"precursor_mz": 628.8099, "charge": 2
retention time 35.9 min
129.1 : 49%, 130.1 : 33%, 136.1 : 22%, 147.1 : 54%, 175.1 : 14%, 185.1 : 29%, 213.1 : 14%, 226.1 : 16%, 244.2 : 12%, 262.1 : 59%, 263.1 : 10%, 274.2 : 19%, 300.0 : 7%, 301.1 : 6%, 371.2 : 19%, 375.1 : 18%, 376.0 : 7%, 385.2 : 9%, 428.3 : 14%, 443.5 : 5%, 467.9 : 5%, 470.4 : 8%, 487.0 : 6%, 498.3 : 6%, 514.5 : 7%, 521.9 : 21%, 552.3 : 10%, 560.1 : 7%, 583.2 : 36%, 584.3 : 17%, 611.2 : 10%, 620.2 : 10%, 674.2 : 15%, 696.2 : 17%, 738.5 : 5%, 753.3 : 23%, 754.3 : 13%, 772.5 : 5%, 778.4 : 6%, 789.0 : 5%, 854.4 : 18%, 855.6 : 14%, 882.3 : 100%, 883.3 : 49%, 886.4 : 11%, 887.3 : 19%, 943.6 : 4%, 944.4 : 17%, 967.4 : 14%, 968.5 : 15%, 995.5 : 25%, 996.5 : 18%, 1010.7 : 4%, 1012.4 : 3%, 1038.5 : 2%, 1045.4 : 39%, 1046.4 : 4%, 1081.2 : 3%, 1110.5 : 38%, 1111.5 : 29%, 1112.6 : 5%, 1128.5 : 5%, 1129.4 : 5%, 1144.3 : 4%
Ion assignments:
mz,ion
129.1,y1-18
147.1,y1
262.1,y2
371.2,b3
375.1,y3
498.3,b9(2+)
521.9,y9(2+)
583.2,b5
584.3,b5 isotope
674.2,y6
696.2,b6
753.3,b7
754.3,b7 isotope
854.4,a8
882.3,b8
883.3,b8 isotope
886.4,y8
995.5,b9
996.5,b9 isotope
1110.5,b10
1111.5,b10 isotope
Ranked matches: {"(ac)-GDRPDLGEIDK": 0.99}
Molecular formula: C52H85N15O21 | Mass error: +0.6 ppm | Cleavages seen: 8 of 10

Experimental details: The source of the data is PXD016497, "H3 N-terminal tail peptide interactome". The sample was sourced from Xenopus laevis. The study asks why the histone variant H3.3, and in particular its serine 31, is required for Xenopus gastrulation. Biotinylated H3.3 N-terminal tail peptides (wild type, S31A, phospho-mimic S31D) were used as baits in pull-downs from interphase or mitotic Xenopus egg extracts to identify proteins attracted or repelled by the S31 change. Recorded for this sample: material: egg extract; extract: biotinylated H3.3 N-terminal tail peptide pull-down, streptavidin beads. Proteolysis was carried out with trypsin. The spectra come from Orbitrap Fusion, and fragmentation was by HCD. Low-resolution MS/MS; allow 0.5 m/z on fragment masses.